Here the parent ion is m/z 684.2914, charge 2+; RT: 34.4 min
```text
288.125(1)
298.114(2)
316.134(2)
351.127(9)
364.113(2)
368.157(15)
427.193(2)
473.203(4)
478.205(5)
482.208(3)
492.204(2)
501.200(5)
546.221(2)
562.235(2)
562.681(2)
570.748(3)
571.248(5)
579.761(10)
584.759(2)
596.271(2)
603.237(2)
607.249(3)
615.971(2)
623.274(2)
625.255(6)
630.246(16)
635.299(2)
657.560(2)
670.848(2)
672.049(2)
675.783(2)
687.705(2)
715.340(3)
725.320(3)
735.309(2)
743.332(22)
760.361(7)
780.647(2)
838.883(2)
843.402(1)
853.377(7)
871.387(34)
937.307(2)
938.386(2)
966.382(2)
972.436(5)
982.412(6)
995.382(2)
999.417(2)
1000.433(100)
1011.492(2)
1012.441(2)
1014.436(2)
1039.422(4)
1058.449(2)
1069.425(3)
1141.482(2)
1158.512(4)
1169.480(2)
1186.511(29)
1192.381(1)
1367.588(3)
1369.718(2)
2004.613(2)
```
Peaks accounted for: y2+ +WY = 368.157, y4+ +QE = 625.255, b4+ = 501.200, b5+ +E = 630.246, b6+ +L = 743.332, b7+ +Q = 871.387, b8+ +E = 1000.433, b9+ +W = 1186.511, y4-H2O+ = 607.249, b6-H2O+ = 725.320, b7-H2O+ = 853.377, b7-H2O++ = 427.193, b8-H2O+ = 982.412, b8-NH3++ = 492.204, b9-NH3+ = 1169.480, b9-H2O++ = 584.759, a4+ = 473.203, a6+ = 715.340, a7+ = 843.402, a8+ = 972.436, a9+ = 1158.512, p-NH3++ = 675.783, p+ = 1367.588
Proposed peptides: {"FTDHELQEWY": "very strong, 99%"}
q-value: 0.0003
Source protein: Hippocalcin-like protein 1 (HPCAL1, P37235)
Location: 22-31
Protein's organism: Homo sapiens
Neutral mass: 1366.568 Da
Order taken from the database: F1-H4

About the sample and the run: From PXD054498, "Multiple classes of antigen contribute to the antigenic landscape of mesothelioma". Sample origin: Homo sapiens. The sample: material: pleural effusion cells; clinical group: epithelioid malignant pleural mesothelioma; extract: HLA class I peptides (W6/32 immunoprecipitation). The samples were not digested with a protease. MS/MS acquired on Bruker Daltonics timsTOF series.